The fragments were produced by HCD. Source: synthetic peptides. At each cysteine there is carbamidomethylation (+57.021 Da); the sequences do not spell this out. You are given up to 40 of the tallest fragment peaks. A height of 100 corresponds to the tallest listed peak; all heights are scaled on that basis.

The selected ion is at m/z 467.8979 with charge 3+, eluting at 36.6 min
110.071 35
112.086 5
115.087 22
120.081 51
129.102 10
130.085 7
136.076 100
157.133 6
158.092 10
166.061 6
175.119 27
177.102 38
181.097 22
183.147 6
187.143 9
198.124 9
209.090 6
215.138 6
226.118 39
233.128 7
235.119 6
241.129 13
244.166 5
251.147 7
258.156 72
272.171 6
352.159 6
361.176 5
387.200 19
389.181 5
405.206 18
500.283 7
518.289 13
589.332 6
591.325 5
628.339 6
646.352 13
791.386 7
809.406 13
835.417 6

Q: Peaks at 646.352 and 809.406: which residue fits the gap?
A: The residue mass of tyrosine (Y) is 163.063, which matches the gap of 163.054.

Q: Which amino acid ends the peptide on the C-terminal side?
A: Arginine [R].

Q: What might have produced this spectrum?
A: {"GFYPQYGALETR": "99%"}

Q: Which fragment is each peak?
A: [(175.119, "y(1)"), (405.206, "y(3)"), (518.289, "y(4)"), (589.332, "y(5)"), (646.352, "y(6)"), (809.406, "y(7)"), (158.092, "y(1)-NH3"), (258.156, "y(2)-H2O"), (387.200, "y(3)-H2O"), (500.283, "y(4)-H2O"), (628.339, "y(6)-H2O"), (177.102, "a(2)"), (198.124, "int PQ-CO"), (226.118, "int PQ"), (389.181, "int YPQ"), (112.086, "imm R-NH3"), (120.081, "imm F"), (136.076, "imm Y")]

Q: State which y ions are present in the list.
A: y1, y3, y4, y5, y6 and y7.

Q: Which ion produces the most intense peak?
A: At m/z 136.076 the ion is imm Y, which denotes the immonium ion of tyrosine.

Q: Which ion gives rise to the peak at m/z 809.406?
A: m/z 809.406 is due to y(7), that is, the last 7 residues (YGALETR), charge 1+.